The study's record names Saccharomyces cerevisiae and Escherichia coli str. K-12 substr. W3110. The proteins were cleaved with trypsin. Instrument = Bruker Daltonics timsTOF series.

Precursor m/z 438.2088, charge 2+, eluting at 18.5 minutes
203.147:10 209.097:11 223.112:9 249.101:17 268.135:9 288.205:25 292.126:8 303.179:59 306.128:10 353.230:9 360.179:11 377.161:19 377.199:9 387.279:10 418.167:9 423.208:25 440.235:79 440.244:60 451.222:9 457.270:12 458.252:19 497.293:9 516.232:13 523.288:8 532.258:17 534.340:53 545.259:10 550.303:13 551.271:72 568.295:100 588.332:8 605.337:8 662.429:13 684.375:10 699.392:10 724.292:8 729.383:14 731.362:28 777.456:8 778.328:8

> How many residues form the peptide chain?
A total of 8 residues.

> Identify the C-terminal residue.
R, that is, arginine.

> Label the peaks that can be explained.
303.179 y3; 418.167 b4-H2O; 423.208 y4-NH3; 440.235 y4; 551.271 y5-NH3; 568.295 y5; 731.362 y6

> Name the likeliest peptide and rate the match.
GSYQHGAR (prob. 0.99)

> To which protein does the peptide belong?
Elongation factor Ts (tsf, P0A6P3, Escherichia coli), residues 144 to 151.